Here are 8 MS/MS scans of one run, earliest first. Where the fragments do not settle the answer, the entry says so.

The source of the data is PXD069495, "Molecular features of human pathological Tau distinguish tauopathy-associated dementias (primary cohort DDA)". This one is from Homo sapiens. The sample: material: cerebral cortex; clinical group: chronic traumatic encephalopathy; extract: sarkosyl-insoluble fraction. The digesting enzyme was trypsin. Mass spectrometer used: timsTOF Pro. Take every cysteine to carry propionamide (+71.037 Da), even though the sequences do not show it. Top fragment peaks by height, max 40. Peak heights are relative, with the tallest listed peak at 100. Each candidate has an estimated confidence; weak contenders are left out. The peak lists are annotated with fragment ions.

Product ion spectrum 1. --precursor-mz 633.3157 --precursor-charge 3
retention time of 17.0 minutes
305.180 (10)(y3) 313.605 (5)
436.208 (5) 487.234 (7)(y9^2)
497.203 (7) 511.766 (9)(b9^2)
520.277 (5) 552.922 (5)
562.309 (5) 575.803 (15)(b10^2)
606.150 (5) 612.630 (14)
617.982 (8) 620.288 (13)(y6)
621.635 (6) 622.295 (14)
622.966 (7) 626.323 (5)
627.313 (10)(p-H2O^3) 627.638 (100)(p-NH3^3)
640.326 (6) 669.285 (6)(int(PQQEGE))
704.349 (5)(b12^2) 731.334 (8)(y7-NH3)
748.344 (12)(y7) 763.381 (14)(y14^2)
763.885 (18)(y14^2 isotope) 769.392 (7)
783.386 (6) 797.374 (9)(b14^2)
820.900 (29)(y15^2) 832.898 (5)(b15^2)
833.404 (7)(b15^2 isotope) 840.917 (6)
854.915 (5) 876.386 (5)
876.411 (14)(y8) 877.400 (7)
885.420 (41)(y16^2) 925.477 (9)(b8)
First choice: KEDLRPS(fo)APQQEGEASK - 85%; or anything else - 15%
Mass error: +4.0 ppm; Bond coverage: 10 of 16; Protein match: Gamma-synuclein (SNCG, O76070); Neutral mass: 1896.925 Da

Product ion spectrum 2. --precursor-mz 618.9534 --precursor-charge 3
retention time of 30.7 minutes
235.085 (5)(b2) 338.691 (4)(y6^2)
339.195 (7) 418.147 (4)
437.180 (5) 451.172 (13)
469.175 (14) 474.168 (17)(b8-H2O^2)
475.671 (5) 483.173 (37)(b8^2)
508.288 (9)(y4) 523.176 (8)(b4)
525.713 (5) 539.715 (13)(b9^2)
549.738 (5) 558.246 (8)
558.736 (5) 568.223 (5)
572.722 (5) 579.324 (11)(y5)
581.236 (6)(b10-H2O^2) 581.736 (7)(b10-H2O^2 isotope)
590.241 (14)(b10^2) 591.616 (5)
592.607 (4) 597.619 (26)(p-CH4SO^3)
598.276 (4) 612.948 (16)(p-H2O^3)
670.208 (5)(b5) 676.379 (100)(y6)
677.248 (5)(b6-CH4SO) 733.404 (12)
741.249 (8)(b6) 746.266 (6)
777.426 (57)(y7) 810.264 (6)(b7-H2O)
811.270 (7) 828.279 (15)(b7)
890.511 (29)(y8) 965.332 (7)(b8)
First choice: HN(-nh3)NCM(ox)ASHLTPAVYAR - 50%; or HNN(-nh3)CM(ox)ASHLTPAVYAR - 20%; or anything else - 30%
Neutral mass: 1853.838 Da

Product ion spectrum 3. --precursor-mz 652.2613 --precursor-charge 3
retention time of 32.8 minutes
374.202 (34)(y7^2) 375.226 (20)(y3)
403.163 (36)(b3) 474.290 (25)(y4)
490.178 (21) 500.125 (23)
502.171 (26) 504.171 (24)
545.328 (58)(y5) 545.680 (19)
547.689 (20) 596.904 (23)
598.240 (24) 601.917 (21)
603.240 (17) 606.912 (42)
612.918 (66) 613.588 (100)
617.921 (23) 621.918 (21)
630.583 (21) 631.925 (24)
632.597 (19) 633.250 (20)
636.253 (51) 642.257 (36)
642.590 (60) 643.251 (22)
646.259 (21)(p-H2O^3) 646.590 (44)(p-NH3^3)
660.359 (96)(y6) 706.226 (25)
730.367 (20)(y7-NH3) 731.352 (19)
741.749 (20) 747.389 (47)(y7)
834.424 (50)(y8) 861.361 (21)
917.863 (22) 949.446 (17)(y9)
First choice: CEVQHGIDDSSDAVEVK with an iron(III) ion in place of three protons (+52.911 Da) (unlocalised) - 90%
Protein match: Brevican core protein (BCAN, Q96GW7); Neutral mass: 1953.762 Da

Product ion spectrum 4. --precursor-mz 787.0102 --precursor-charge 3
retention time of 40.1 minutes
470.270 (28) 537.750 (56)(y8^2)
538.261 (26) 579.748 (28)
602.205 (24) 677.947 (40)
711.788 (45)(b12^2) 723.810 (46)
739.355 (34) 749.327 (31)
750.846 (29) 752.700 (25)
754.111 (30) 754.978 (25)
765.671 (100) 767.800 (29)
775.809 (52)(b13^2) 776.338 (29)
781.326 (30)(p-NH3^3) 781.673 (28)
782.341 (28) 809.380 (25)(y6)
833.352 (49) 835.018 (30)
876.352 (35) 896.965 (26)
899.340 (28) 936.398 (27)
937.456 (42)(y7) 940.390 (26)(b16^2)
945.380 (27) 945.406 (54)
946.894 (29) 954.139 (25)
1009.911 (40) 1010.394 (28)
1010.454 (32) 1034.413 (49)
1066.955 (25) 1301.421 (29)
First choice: (fo)-SQLESHSDQNMHQAEEWFK - 10%; or SQLES(fo)HSDQNMHQAEEWFK - 5%; or S(fo)QLESHSDQNMHQAEEWFK - 5%; or SQLESHS(fo)DQNMHQAEEWFK - 5%; or anything else - 75%
Neutral mass: 2358.009 Da

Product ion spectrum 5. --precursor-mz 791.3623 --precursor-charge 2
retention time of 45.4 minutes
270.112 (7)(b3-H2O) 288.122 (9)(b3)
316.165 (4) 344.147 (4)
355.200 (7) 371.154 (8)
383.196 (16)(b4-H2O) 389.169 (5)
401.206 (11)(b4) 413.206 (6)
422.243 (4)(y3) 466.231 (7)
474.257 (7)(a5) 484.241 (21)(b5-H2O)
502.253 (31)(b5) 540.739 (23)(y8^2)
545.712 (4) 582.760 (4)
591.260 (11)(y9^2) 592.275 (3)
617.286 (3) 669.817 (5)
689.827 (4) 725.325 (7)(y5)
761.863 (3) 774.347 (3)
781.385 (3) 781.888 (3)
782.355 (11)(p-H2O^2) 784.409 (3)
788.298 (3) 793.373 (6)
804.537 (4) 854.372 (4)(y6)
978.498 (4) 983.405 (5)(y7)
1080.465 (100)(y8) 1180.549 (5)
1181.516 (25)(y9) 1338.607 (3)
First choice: ADTLTPEECQ(deam)QFK - 90%; or ADTLTPEECQQ(deam)FK - 10%
Mass error: +4.6 ppm; Bond coverage: 7 of 12; Protein match: Septin-7 (SEPTIN7, Q16181); Neutral mass: 1580.710 Da

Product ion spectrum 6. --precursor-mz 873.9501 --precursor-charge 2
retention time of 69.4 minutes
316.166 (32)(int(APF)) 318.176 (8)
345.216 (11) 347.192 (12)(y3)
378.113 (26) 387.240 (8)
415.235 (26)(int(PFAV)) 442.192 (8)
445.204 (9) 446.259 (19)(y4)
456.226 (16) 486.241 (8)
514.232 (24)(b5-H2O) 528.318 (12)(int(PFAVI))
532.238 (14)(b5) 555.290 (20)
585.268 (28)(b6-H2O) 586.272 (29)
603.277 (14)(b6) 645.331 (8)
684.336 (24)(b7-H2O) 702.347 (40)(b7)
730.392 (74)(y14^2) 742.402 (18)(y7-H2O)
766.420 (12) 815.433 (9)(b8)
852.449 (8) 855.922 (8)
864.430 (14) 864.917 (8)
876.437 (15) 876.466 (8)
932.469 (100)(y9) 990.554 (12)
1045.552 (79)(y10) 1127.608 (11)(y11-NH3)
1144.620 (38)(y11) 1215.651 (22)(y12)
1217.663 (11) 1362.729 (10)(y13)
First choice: ESAPFAVIGS(fo)NTVVEAK - 60%; or ESAPFAVIGSNT(fo)VVEAK - 25%; or anything else - 15%
Protein match: Septin-5 (SEPTIN5, Q99719); Neutral mass: 1745.886 Da

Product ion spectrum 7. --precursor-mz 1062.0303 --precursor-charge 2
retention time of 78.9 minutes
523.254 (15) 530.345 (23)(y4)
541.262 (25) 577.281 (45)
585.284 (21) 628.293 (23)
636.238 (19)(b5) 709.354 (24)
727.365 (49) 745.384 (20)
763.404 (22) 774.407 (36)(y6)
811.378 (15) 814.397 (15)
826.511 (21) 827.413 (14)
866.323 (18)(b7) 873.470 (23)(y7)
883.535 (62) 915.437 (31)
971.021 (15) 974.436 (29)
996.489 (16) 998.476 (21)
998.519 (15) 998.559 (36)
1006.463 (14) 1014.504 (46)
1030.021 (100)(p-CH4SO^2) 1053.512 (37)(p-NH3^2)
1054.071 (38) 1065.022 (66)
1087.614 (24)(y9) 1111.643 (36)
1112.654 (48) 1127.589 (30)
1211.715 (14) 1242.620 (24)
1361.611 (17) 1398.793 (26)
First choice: (fo)-MTDIM(ox)TEGITIVEDINKR - 20%; or MT(fo)DIM(ox)TEGITIVEDINKR - 10%; or anything else - 70%
Neutral mass: 2122.046 Da

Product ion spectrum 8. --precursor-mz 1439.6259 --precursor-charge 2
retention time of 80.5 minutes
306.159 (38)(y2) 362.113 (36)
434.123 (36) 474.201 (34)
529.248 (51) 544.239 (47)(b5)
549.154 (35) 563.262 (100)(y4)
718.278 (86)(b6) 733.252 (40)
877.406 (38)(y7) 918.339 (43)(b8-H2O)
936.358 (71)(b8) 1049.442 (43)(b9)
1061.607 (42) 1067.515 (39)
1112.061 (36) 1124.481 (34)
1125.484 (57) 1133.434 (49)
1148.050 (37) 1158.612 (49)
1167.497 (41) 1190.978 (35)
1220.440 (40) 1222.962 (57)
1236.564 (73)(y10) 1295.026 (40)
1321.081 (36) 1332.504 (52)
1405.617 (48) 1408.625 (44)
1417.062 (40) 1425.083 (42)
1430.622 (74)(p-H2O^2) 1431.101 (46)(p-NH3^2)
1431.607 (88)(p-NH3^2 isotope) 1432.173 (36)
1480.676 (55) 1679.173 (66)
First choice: EAQNTCAM(ox)LTTFN(deam)EIDMSNIQEMR - 25%; or EAQNTCAM(ox)LTTFNEIDMSNIQEMR with an M+1 precursor - 20%; or anything else - 55%
Neutral mass: 2877.237 Da